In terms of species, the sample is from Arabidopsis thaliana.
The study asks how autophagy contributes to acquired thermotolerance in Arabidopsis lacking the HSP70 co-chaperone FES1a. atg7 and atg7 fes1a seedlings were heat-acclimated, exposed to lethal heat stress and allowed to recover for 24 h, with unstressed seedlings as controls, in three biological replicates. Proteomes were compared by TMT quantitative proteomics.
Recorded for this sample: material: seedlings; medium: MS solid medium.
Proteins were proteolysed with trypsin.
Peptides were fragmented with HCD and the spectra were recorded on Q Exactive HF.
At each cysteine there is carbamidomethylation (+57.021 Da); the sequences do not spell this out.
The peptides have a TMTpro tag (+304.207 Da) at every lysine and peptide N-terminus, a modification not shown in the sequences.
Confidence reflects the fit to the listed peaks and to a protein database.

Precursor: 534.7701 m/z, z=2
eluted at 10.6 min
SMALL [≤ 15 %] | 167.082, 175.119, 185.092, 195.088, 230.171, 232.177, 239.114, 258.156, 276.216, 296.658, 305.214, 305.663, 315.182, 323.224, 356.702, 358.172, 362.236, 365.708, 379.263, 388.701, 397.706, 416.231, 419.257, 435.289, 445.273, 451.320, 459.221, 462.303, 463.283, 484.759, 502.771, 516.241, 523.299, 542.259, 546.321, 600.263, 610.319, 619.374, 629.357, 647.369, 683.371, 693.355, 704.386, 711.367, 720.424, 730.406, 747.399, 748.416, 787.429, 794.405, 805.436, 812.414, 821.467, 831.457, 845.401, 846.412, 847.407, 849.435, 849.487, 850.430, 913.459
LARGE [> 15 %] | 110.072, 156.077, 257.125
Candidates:
- GTM[Oxidation]TTTH, confident, 99%
Formula: C37[13C]7H74N10[15N]2O16S | Calculated monoisotopic mass: 1067.5242 Da | Precursor mass error: +1.4 ppm | Share of listed intensity explained: 68% | Bonds covered: 6 of 6 | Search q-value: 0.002 | Observed mass: 1067.526 Da
Labelled peaks: 110.072 imm H | 156.077 y1 | 239.114 y2-H2O | 257.125 y2 | 305.214 tag ion | 358.172 y3 | 362.236 b1 | 435.289 a2 | 445.273 b2-H2O | 459.221 y4 | 463.283 b2 | 502.771 p-CH4SO++ | 542.259 y5-CH4SO | 546.321 b3-CH4SO | 610.319 b3 | 647.369 b4-CH4SO | 683.371 a4 | 693.355 b4-H2O | 711.367 b4 | 748.416 b5-CH4SO | 794.405 b5-H2O | 812.414 b5 | 913.459 b6